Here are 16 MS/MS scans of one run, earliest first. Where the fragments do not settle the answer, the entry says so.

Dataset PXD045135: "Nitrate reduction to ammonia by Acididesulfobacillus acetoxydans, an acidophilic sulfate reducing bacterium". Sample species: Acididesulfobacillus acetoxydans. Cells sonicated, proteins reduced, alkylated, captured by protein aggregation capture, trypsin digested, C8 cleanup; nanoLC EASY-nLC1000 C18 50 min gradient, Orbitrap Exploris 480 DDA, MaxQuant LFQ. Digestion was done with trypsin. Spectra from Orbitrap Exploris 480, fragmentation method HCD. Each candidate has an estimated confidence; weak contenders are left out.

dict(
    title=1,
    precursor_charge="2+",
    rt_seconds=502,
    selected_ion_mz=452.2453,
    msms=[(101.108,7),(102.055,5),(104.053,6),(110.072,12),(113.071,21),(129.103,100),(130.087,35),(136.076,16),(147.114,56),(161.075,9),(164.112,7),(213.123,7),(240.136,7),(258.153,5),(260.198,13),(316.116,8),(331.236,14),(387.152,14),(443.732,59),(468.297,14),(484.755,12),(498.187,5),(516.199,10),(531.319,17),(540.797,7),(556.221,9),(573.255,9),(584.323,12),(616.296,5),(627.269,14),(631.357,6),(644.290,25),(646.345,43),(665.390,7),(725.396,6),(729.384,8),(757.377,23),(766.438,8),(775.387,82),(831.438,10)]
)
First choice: KEDAEALK
Match probability: 0.99
Residues whose order the peaks leave open: A4-E5
Fragment matches:
| m/z | ion |
|---|---|
| 101.108 | a1 |
| 102.055 | immonium E |
| 129.103 | y1-H2O |
| 130.087 | y1-NH3 |
| 147.114 | y1 |
| 240.136 | b2-H2O |
| 260.198 | y2 |
| 316.116 | int EDA |
| 331.236 | y3 |
| 387.152 | int DAEA |
| 443.732 | p-NH3++ |
| 531.319 | y5 |
| 573.255 | b5 |
| 616.296 | a6 |
| 627.269 | b6-NH3 |
| 644.290 | b6 |
| 646.345 | y6 |
| 729.384 | a7 |
| 757.377 | b7 |
| 775.387 | y7 |

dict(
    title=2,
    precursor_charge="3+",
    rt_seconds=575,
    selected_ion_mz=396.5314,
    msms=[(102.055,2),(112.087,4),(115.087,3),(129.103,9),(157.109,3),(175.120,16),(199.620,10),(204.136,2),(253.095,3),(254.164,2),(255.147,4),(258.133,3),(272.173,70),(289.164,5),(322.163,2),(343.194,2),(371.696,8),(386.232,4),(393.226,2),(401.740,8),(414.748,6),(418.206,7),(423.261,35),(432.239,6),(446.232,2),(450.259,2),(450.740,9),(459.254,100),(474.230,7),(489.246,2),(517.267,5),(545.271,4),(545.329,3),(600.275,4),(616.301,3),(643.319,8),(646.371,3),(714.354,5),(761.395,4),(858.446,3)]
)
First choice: RWMAAT[-18.0106]AENR
Match probability: 0.90
Residues whose order the peaks leave open: R1-W2
Fragment matches:
| m/z | ion |
|---|---|
| 102.055 | immonium E |
| 112.087 | immonium R-NH3 |
| 157.109 | y1-H2O |
| 175.120 | y1 |
| 289.164 | y2 |
| 322.163 | y6++ |
| 343.194 | b2 |
| 418.206 | y3 |
| 446.232 | a3 |
| 474.230 | b3 |
| 489.246 | y4 |
| 545.271 | b4 |
| 616.301 | b5 |
| 643.319 | y6 |
| 714.354 | y7 |

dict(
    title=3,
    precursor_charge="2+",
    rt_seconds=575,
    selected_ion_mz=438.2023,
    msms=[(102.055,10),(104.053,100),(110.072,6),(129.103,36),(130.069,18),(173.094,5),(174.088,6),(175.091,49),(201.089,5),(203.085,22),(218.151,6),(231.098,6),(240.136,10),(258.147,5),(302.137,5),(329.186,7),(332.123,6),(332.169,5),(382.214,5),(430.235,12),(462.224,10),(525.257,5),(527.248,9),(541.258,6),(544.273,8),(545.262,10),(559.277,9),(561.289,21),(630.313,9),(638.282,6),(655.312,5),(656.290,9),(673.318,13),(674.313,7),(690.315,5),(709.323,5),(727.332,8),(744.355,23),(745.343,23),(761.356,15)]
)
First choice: AMETGGE[-18.0106]AK
Match probability: 0.45
Competing matches: AMET[-18.0106]GGEAK [0.40]
Fragment matches under the best match:
| m/z | ion |
|---|---|
| 102.055 | immonium E |
| 104.053 | immonium M |
| 129.103 | y1-H2O |
| 175.091 | a2 |
| 203.085 | b2 |
| 218.151 | y2 |
| 231.098 | int ET |
| 329.186 | y3 |
| 527.248 | y6-NH3 |
| 544.273 | y6 |
| 655.312 | y7-H2O |
| 656.290 | y7-NH3 |
| 673.318 | y7 |

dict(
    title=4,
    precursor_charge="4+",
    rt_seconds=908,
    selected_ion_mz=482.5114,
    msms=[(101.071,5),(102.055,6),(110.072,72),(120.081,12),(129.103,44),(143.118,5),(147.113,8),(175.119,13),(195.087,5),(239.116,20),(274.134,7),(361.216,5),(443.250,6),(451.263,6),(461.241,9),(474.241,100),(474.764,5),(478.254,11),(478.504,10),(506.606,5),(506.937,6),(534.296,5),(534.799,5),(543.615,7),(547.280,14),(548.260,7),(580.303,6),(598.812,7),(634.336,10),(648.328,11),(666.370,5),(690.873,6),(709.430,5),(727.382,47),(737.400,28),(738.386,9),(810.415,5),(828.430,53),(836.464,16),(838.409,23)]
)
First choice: QGLE[-18.0106]HLAEKYKTGESVR
Match probability: 0.80
Fragment matches:
| m/z | ion |
|---|---|
| 101.071 | a1 |
| 102.055 | immonium E |
| 110.072 | immonium H |
| 175.119 | y1 |
| 274.134 | b5++ |
| 361.216 | y3 |
| 461.241 | y8-H2O++ |
| 478.254 | p-NH3++++ |
| 478.504 | p-NH3++++ isotope |
| 506.606 | y13+++ |
| 506.937 | y13+++ isotope |
| 534.296 | y9++ |
| 534.799 | y9++ isotope |
| 543.615 | y14+++ |
| 547.280 | y5 |
| 598.812 | y10++ |
| 634.336 | y11++ |
| 648.328 | y6 |
| 690.873 | b12++ |

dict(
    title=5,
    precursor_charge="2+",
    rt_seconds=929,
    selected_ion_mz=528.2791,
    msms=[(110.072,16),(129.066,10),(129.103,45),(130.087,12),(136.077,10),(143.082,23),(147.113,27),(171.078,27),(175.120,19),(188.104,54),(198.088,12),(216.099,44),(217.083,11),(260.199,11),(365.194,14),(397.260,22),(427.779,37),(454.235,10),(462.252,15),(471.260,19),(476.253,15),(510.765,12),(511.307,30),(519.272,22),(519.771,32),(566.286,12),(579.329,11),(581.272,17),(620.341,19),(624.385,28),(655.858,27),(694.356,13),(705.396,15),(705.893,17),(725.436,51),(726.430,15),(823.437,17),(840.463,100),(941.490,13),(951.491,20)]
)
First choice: NTDTLNHIK
Match probability: 0.99
Residues whose order the peaks leave open: none
Fragment matches:
| m/z | ion |
|---|---|
| 110.072 | immonium H |
| 129.103 | y1-H2O |
| 130.087 | y1-NH3 |
| 147.113 | y1 |
| 188.104 | a2 |
| 198.088 | b2-H2O |
| 216.099 | b2 |
| 217.083 | int TD |
| 260.199 | y2 |
| 365.194 | int LNH |
| 397.260 | y3 |
| 462.252 | y8-H2O++ |
| 471.260 | y8++ |
| 511.307 | y4 |
| 519.272 | p-H2O++ |
| 519.771 | p-NH3++ |
| 624.385 | y5 |
| 725.436 | y6 |
| 823.437 | y7-NH3 |
| 840.463 | y7 |

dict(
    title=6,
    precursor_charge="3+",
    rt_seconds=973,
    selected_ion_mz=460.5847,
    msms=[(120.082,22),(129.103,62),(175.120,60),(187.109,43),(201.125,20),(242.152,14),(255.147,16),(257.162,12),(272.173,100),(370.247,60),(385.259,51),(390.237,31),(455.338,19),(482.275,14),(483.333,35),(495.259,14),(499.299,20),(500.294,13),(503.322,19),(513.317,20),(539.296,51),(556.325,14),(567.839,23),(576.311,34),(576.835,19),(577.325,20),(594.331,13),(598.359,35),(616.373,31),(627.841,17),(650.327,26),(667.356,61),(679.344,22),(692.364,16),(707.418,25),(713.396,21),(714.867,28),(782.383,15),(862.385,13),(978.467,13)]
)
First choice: no confident match

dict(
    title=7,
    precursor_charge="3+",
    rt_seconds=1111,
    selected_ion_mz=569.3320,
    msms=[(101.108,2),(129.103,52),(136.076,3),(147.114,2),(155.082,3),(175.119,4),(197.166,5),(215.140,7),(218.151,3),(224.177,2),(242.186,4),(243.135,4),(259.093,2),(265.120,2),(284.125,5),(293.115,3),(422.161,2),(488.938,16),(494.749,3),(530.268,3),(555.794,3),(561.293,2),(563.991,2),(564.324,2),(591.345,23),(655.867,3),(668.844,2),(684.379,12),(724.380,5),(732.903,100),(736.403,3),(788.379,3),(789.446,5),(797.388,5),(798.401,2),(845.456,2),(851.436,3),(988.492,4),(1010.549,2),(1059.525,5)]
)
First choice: KLAVIAIGGNSLIRDK and a potassium ion in place of a proton (+37.956 Da), position not fixed by the fragments
Match probability: 0.40
Fragment matches:
| m/z | ion |
|---|---|
| 101.108 | a1 |
| 129.103 | y1-H2O |
| 147.114 | y1 |
| 224.177 | b2-H2O |
| 242.186 | b2 |
| 488.938 | y14+++ |
| 555.794 | y10++ |
| 732.903 | y14++ |
| 789.446 | y15++ |

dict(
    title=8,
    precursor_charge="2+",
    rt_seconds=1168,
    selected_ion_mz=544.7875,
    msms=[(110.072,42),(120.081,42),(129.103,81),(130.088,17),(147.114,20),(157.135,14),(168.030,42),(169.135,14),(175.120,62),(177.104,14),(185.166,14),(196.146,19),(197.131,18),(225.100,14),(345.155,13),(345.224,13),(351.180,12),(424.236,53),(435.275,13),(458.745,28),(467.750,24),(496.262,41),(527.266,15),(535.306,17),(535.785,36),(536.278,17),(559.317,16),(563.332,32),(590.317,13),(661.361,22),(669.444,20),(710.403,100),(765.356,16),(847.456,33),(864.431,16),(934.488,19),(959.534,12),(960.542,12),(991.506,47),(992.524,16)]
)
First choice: PGSHFQFLR
Match probability: 0.99
Residues whose order the peaks leave open: F7-L8
Fragment matches:
| m/z | ion |
|---|---|
| 110.072 | immonium H |
| 120.081 | immonium F |
| 175.120 | y1 |
| 225.100 | int SH |
| 424.236 | y6++ |
| 435.275 | y3 |
| 458.745 | y7-H2O++ |
| 467.750 | y7++ |
| 496.262 | y8++ |
| 535.785 | p-H2O++ |
| 536.278 | p-NH3++ |
| 563.332 | y4 |
| 710.403 | y5 |
| 847.456 | y6 |
| 934.488 | y7 |
| 991.506 | y8 |

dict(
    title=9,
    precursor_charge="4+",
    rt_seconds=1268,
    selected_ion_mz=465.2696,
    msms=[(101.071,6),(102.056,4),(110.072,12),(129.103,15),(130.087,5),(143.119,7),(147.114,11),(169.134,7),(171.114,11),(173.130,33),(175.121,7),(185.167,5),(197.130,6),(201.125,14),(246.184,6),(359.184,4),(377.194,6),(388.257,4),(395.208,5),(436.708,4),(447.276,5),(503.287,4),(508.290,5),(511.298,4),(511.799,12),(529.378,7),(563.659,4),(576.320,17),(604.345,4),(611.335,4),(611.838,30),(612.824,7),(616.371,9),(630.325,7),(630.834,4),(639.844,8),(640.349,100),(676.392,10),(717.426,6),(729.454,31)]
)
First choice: EKHIPVVEQT[-18.0106]DAGLLVK
Match probability: 0.15
Competing matches: EKHIPVVEQTD[-18.0106]AGLLVK [0.10]; EKHIPVVE[-18.0106]QTDAGLLVK [0.10]
Fragment matches under the best match:
| m/z | ion |
|---|---|
| 101.071 | immonium Q |
| 102.056 | a1 |
| 110.072 | immonium H |
| 129.103 | y1-H2O |
| 130.087 | y1-NH3 |
| 147.114 | y1 |
| 246.184 | y2 |
| 377.194 | b3-H2O |
| 395.208 | b3 |
| 508.290 | b4 |
| 529.378 | y5 |

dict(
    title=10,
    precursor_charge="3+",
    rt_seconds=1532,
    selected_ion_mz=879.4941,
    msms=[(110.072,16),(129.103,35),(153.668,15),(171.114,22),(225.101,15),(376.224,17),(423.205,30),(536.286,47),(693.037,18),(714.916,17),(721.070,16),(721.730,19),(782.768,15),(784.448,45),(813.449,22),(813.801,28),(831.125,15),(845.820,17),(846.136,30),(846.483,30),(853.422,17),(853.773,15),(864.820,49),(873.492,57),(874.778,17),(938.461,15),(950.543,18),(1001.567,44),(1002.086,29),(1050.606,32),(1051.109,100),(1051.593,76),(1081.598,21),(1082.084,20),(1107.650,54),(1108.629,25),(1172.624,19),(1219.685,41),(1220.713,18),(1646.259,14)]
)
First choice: TPSHIVAIRPLKDGVISDFN[+0.9840]VTQK
Match probability: 0.60
Fragment matches:
| m/z | ion |
|---|---|
| 110.072 | immonium H |
| 129.103 | y1-H2O |
| 171.114 | a2 |
| 376.224 | y3 |
| 423.205 | b4 |
| 536.286 | b5 |
| 714.916 | b13++ |
| 784.448 | b15-NH3++ |
| 873.492 | p-H2O+++ |
| 950.543 | b18++ |
| 1001.567 | y18++ |
| 1051.109 | y19++ |
| 1081.598 | b20++ |
| 1107.650 | y20++ |
| 1172.624 | b22-H2O++ |
| 1219.685 | y22++ |

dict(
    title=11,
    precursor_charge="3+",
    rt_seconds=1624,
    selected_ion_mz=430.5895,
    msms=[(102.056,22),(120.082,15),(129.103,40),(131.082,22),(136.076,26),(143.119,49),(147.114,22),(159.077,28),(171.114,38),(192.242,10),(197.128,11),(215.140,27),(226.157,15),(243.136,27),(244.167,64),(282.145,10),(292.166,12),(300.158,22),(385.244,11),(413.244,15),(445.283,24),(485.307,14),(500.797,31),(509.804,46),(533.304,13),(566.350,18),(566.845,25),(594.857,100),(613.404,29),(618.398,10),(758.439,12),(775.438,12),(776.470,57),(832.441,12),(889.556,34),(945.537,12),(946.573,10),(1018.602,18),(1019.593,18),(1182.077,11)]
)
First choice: TGLEIYKQLPK
Match probability: 0.99
Residues whose order the peaks leave open: Q8-L9
Fragment matches:
| m/z | ion |
|---|---|
| 102.056 | immonium E |
| 129.103 | y1-H2O |
| 131.082 | a2 |
| 136.076 | immonium Y |
| 143.119 | int GL-CO |
| 147.114 | y1 |
| 159.077 | b2 |
| 171.114 | int GL |
| 215.140 | int LE-CO |
| 226.157 | y2-H2O |
| 243.136 | int LE |
| 244.167 | y2 |
| 282.145 | int GLE-H2O |
| 292.166 | int YK |
| 300.158 | int GLE |
| 413.244 | int GLEI |
| 445.283 | y7++ |
| 485.307 | y4 |
| 500.797 | y8-H2O++ |
| 509.804 | y8++ |
| 566.350 | y9++ |
| 594.857 | y10++ |
| 613.404 | y5 |
| 776.470 | y6 |
| 889.556 | y7 |
| 1018.602 | y8 |

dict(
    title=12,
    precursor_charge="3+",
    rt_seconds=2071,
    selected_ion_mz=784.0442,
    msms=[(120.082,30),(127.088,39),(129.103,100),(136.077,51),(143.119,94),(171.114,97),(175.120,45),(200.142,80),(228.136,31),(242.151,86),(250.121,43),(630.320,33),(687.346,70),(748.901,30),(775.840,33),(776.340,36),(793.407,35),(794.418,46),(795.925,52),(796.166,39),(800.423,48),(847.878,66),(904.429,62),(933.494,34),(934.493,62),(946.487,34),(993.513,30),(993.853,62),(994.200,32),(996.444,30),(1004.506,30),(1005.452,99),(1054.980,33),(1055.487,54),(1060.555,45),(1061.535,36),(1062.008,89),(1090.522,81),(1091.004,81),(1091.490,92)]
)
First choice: AVAVSDIPAEEMALDIGPASAER with a potassium ion in place of a proton (+37.956 Da) (unlocalised)
Match probability: 0.40
Fragment matches:
| m/z | ion |
|---|---|
| 143.119 | a2 |
| 171.114 | b2 |
| 175.120 | y1 |
| 242.151 | b3 |
| 630.320 | y6 |
| 687.346 | y7 |
| 800.423 | y8 |
| 847.878 | y16++ |
| 904.429 | y17++ |
| 996.444 | y19-H2O++ |
| 1005.452 | y19++ |
| 1054.980 | y20++ |
| 1055.487 | y20++ isotope |
| 1090.522 | y21++ |

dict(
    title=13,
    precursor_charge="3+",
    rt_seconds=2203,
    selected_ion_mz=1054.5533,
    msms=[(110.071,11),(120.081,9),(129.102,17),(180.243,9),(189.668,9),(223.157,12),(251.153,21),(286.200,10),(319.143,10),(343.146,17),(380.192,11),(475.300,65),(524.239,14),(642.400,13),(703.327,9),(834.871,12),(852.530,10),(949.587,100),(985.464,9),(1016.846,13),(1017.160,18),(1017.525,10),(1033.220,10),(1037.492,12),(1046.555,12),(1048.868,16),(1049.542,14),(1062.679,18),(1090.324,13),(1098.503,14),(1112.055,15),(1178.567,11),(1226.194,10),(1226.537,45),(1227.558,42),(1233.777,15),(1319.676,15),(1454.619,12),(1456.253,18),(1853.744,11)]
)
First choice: HLEGSPSQDFQPMN[+0.9840]VNFGLLPPLPERIK
Match probability: 0.45
Competing matches: HLEGSPSQDFQPMNVNFGLLPPLPERIK picked at isotope +1 [0.25]; HLEGSPSQDFQPMNVN[+0.9840]FGLLPPLPERIK [0.05]
Fragment matches under the best match:
| m/z | ion |
|---|---|
| 110.071 | immonium H |
| 120.081 | immonium F |
| 129.102 | y1-H2O |
| 223.157 | a2 |
| 251.153 | b2 |
| 319.143 | int NFG |
| 380.192 | b3 |
| 475.300 | y8++ |
| 524.239 | b5 |
| 642.400 | y5 |
| 834.871 | b15++ |
| 852.530 | y7 |
| 949.587 | y8 |
| 1048.868 | p-NH3+++ |
| 1062.679 | y9 |
| 1098.503 | b10 |
| 1226.537 | b11 |
| 1319.676 | y23++ |
| 1454.619 | b13 |
| 1456.253 | y26++ |

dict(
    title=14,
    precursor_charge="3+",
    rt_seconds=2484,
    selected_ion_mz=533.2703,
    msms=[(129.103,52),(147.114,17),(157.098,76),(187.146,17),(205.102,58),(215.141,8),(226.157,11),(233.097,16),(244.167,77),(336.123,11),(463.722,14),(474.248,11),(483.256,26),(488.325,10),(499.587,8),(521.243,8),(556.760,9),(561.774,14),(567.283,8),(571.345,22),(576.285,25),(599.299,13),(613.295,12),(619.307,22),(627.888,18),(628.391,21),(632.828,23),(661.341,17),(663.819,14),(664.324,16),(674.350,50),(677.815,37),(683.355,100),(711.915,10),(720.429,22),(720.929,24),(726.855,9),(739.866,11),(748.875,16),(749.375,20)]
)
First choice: TMTLADLGLSALEPK plus a potassium ion in place of a proton (+37.956 Da), site not determined
Match probability: 0.40
Fragment matches:
| m/z | ion |
|---|---|
| 129.103 | y1-H2O |
| 147.114 | y1 |
| 187.146 | int TL-CO |
| 205.102 | a2 |
| 215.141 | int TL |
| 226.157 | y2-H2O |
| 233.097 | b2 |
| 244.167 | y2 |
| 499.587 | y14+++ |
| 567.283 | y11-H2O++ |
| 576.285 | y11++ |
| 632.828 | y12++ |
| 674.350 | y13-H2O++ |
| 683.355 | y13++ |
| 739.866 | y14-H2O++ |
| 748.875 | y14++ |
| 749.375 | y14++ isotope |

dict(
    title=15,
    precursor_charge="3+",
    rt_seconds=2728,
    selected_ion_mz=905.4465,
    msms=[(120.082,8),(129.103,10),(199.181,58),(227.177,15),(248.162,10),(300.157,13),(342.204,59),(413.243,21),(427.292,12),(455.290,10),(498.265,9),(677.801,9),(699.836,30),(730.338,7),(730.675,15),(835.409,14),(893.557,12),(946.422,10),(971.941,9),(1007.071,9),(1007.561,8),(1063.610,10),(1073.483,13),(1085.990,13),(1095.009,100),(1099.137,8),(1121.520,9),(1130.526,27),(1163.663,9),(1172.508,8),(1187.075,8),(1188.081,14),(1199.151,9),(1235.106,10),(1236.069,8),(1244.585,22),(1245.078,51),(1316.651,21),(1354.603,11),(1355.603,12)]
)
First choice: LIDLAPSIAGFFDPNNGGLSQTAETK and a potassium ion in place of a proton (+37.956 Da), position not fixed by the fragments
Match probability: 0.40
Fragment matches:
| m/z | ion |
|---|---|
| 120.082 | immonium F |
| 129.103 | y1-H2O |
| 199.181 | a2 |
| 227.177 | b2 |
| 248.162 | y2 |
| 300.157 | int DLA |
| 342.204 | b3 |
| 413.243 | int IDLA |
| 427.292 | a4 |
| 455.290 | b4 |
| 677.801 | y13++ |
| 946.422 | y18++ |
| 1085.990 | y21-H2O++ |
| 1095.009 | y21++ |
| 1121.520 | y22-H2O++ |
| 1130.526 | y22++ |
| 1187.075 | y23++ |
| 1236.069 | y24-NH3++ |
| 1244.585 | y24++ |
| 1245.078 | y24++ isotope |
| 1354.603 | y13 |
| 1355.603 | y13 isotope |

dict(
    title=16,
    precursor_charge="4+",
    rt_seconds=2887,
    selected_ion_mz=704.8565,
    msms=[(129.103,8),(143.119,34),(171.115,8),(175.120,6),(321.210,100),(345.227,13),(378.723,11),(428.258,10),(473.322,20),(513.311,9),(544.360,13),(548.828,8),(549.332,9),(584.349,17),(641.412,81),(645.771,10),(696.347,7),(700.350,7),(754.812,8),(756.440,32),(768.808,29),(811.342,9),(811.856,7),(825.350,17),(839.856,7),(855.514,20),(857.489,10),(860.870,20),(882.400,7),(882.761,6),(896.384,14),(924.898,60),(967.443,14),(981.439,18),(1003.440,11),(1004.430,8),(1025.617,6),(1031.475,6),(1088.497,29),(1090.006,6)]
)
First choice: GIGFNAVTEAYEDMIAAGIVDPAKVAR + a potassium ion in place of a proton (+37.956 Da) (site open)
Match probability: 0.40
Fragment matches:
| m/z | ion |
|---|---|
| 143.119 | a2 |
| 171.115 | b2 |
| 175.120 | y1 |
| 321.210 | y6++ |
| 345.227 | y3 |
| 378.723 | y7++ |
| 428.258 | y8++ |
| 473.322 | y4 |
| 513.311 | y10++ |
| 544.360 | y5 |
| 548.828 | y11++ |
| 549.332 | y11++ isotope |
| 584.349 | y12++ |
| 641.412 | y6 |
| 700.350 | p-H2O++++ |
| 756.440 | y7 |
| 855.514 | y8 |
| 882.761 | y25+++ |
| 1025.617 | y10 |